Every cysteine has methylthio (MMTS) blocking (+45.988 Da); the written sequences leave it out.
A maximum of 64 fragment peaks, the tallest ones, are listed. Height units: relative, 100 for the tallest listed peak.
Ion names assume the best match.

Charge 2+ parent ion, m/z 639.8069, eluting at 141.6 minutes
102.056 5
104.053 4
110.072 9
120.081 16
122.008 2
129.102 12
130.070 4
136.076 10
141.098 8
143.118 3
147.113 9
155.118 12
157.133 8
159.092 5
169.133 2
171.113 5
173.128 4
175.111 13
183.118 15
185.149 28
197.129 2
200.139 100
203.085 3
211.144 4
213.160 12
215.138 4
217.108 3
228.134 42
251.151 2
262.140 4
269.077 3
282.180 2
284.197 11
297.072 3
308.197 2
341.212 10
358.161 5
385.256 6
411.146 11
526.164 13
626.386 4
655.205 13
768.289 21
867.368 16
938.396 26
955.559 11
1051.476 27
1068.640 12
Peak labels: y(1) +K 147.11 | y(2) +D 262.14 | y(4) +DC 526.16 | y(5) +E 655.21 | y(6) +L 768.29 | y(8) +AV 938.40 | y(9) +I 1051.48 | b(2) +NI 228.13 | y(1)-H2O 129.10 | a(2) 200.14 | AV-CO internal 143.12 | AV internal 171.11 | VL internal 213.16 | IAV internal 284.20 | LED internal 358.16 | imm. E 102.06
Putative IDs:
- NIIAVLEDCDK | 99%
Modifications: only the fixed ones
Formula: C53H91N13O19S2
Calculated monoisotopic mass: 1277.5996 Da
Precursor mass error: -0.2 ppm
Bond coverage: 7 of 10
Source protein: Amidase domain-containing protein (FAAHL, A0A8V1A316)
Stretches of unproven order: N1-I2, A4-V5, D8-C9

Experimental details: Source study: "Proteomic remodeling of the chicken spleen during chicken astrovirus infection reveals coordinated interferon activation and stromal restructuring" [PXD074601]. Sample source (organism): Gallus gallus. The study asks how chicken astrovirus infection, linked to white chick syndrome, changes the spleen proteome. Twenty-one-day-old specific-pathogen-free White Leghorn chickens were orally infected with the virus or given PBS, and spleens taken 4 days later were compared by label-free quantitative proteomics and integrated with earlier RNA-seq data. The sample: strain: specific-pathogen-free White Leghorn; material: spleen; time: 4 days post-infection. Proteins were cut into peptides with trypsin. The mass spectrometer was Q Exactive.